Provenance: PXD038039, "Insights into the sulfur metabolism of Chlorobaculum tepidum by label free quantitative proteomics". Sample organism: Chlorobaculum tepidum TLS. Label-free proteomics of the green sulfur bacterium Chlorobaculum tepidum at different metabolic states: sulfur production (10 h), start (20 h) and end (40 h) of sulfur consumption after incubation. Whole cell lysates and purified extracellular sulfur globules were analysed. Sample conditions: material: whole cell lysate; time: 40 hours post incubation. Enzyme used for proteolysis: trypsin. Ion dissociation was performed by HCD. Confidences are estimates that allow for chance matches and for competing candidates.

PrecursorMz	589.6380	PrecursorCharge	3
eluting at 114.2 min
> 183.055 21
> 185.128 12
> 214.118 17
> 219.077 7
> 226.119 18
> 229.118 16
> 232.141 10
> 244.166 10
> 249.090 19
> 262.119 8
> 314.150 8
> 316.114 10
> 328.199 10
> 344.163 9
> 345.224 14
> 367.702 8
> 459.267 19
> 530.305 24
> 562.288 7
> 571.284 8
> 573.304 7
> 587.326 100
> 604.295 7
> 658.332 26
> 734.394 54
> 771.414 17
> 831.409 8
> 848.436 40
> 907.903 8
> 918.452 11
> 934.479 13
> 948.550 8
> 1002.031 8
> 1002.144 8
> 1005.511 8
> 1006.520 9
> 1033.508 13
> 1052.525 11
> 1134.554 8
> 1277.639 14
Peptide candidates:
#1 M[+15.9949]TIKPQGFNFGANLGR [0.99]
Formula: C78H123N23O22S | Calculated monoisotopic mass: 1765.8934 Da | Share of listed intensity explained: 60% | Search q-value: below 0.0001 | Measured neutral mass: 1765.892 Da
Fragment matches:
587.326  b5
734.394  y7
848.436  y8
530.305  y5
249.090  b2
459.267  y4
226.119  internal PQ
1277.639  y12
345.224  y3
1033.508  b9
1052.525  y10
232.141  y2
328.199  y3-NH3
344.163  b3-H2O
367.702  y7 2+
262.119  internal FN
831.409  y8-NH3